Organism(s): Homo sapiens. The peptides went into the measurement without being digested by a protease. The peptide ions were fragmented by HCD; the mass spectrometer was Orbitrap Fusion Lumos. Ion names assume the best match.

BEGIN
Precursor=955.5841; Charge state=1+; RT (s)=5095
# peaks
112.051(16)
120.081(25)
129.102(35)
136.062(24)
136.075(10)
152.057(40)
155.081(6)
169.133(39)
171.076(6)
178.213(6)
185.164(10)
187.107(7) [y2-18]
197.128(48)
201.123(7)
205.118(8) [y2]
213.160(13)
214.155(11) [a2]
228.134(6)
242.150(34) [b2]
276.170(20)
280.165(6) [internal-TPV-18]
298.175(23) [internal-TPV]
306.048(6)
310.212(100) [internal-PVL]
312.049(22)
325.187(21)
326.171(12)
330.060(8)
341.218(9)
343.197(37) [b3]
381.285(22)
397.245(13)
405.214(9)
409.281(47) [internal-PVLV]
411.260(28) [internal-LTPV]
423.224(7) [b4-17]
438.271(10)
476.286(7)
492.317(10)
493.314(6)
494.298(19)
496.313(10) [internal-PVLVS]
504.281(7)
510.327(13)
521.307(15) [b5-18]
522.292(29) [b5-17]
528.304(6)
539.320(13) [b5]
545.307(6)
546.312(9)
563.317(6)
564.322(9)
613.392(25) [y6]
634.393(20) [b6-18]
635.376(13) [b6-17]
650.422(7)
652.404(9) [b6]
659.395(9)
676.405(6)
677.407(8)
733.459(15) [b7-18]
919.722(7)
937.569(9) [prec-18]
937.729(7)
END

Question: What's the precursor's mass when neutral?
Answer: 954.577 Da, from (m/z − 1.00728) × 1.

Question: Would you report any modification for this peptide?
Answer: The answer is no.

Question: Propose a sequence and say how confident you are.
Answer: {"QLTPVLVSV": "99%"}

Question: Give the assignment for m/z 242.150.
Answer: Ion: b2. m/z: 242.150. Corresponds to the first 2 residues (QL), charge 1+.